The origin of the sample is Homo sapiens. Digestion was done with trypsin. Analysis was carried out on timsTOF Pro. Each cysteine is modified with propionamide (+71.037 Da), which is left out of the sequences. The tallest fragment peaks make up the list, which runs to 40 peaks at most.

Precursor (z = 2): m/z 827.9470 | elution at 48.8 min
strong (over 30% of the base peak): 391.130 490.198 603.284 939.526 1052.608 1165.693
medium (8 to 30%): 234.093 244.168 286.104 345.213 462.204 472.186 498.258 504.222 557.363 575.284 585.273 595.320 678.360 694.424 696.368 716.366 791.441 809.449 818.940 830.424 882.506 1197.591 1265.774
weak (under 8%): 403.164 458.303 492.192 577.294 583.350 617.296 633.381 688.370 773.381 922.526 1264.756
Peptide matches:
1. SCEVIIGSTHVLTPK - near certain
Precursor mass error: +2.1 ppm; Share of listed intensity explained: 81%; Cleavages seen: 10 of 14; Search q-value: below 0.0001; Protein match: Syntaxin-binding protein 3 (STXBP3, O00186); Location: 556-570; Organism: Homo sapiens; Neutral mass: 1653.879 Da
Annotated peaks:
| m/z | ion |
|---|---|
| 234.093 | a2 |
| 244.168 | y2 |
| 345.213 | y3 |
| 391.130 | b3 |
| 403.164 | internal CEV |
| 458.303 | y4 |
| 462.204 | a4 |
| 472.186 | b4-H2O |
| 490.198 | b4 |
| 557.363 | y5 |
| 575.284 | a5 |
| 583.350 | y11++ |
| 585.273 | b5-H2O |
| 603.284 | b5 |
| 688.370 | a6 |
| 694.424 | y6 |
| 716.366 | b6 |
| 773.381 | b7 |
| 818.940 | prec-H2O++ |
| 882.506 | y8 |
| 939.526 | y9 |
| 1052.608 | y10 |
| 1165.693 | y11 |
| 1197.591 | b11 |
| 1264.756 | y12 |